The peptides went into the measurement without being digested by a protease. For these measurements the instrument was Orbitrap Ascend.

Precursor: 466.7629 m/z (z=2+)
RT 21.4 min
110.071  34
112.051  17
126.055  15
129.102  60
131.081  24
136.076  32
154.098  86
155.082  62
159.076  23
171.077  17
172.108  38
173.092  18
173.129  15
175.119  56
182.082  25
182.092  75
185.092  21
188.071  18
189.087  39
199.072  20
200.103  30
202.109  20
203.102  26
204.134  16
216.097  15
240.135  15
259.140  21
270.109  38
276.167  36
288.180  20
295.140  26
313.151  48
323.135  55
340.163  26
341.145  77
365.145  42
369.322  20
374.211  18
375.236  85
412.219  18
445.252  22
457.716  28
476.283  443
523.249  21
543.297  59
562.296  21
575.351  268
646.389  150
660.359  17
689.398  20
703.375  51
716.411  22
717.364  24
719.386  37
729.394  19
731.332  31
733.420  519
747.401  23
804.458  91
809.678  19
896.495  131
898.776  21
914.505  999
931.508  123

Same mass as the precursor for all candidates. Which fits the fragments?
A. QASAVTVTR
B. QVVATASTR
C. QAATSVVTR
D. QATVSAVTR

QASAVTVTR, choice A.

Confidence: 0.99
Peak assignments:
- 175.12: y1
- 276.17: y2
- 375.24: y3
- 476.28: y4
- 575.35: y5
- 288.18: y5++
- 646.39: y6
- 733.42: y7
- 804.46: y8
- 200.10: b2
- 182.09: b2-H2O
- 270.11: b3-NH3
- 340.16: b4-H2O
- 341.15: b4-NH3
- 172.11: a2
- 259.14: a3
- 131.08: int. AS-CO
- 159.08: int. AS